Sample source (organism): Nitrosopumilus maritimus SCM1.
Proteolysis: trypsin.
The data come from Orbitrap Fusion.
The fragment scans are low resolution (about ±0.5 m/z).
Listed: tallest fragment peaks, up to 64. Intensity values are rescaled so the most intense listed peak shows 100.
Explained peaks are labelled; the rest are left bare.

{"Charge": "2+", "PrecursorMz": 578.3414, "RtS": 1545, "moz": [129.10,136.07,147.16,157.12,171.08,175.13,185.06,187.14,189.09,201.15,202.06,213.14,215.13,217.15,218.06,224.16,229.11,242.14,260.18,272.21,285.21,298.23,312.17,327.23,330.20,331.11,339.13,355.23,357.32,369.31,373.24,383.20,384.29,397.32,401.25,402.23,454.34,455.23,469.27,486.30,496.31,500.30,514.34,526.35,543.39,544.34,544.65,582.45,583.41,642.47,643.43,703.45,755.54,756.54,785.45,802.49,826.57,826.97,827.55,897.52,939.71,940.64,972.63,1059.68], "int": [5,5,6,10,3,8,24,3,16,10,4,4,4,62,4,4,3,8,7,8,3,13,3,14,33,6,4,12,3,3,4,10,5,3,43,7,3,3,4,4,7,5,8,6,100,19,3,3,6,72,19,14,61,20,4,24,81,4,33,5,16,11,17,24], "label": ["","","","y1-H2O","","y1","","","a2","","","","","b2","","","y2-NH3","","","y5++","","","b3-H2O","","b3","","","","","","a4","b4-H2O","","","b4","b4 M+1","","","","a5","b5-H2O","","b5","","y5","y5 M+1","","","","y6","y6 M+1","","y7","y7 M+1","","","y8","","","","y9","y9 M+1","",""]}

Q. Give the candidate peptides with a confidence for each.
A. SEIAIVPISAR [99%]

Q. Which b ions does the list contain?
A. b2, b3, b4 and b5.

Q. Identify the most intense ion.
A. Peak m/z 543.39 -> y5: the last 5 residues (PISAR), charge 1+.

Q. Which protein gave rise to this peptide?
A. Probable translation initiation factor IF-2 (infB, A9A2Z7), residues 191 to 201.